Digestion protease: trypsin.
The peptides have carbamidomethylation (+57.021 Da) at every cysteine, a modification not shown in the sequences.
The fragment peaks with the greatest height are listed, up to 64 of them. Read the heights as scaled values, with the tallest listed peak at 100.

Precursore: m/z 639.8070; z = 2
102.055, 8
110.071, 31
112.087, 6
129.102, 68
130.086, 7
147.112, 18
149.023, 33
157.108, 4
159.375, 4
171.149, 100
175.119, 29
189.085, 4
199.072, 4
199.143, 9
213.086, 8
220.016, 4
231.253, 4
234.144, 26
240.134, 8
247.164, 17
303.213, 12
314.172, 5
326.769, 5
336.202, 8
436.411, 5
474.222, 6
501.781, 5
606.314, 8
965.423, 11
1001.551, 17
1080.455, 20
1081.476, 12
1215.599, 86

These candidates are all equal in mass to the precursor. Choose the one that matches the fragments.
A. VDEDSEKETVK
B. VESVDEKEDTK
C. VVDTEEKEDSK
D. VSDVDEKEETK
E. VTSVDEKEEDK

C, that is, VVDTEEKEDSK.

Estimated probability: 0.99
Peaks accounted for:
| m/z | ion |
|---|---|
| 102.055 | immonium E |
| 129.102 | y1-H2O+ |
| 130.086 | y1-NH3+ |
| 147.112 | y1+ |
| 171.149 | a2+ |
| 199.143 | b2+ |
| 234.144 | y2+ |
| 314.172 | b3+ |
| 474.222 | y8-H2O++ |
| 606.314 | y5+ |
| 965.423 | y8+ |
| 1080.455 | y9+ |